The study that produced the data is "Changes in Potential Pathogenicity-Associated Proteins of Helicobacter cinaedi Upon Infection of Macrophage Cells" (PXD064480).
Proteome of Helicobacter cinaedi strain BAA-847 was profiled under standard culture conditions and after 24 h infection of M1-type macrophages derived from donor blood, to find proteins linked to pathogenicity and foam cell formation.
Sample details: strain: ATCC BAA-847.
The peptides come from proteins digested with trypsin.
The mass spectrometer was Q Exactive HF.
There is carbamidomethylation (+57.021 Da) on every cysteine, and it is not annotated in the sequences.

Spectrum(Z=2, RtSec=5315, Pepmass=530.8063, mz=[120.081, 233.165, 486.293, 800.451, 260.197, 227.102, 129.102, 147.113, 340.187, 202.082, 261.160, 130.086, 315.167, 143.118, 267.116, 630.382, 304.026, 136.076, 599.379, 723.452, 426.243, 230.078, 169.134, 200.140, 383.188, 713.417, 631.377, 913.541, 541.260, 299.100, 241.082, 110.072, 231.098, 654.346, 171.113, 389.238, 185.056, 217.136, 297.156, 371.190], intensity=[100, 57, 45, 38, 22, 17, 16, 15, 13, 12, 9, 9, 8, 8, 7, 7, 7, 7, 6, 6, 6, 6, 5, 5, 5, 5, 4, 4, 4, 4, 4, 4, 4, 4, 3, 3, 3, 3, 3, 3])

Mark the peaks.
120.081 -> Imm-F, 129.102 -> y1-H2O, 130.086 -> y1-NH3, 147.113 -> y1, 202.082 -> internal SN, 227.102 -> internal PE, 233.165 -> a2, 260.197 -> y2, 261.160 -> b2, 297.156 -> internal LSN-H2O, 315.167 -> internal LSN, 340.187 -> internal LPE, 389.238 -> y3, 486.293 -> y4, 599.379 -> y5, 713.417 -> y6, 800.451 -> y7, 913.541 -> y8

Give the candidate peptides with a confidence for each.
FLSNLPEIK - near certain

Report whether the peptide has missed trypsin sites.
It has none.

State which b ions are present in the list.
b2.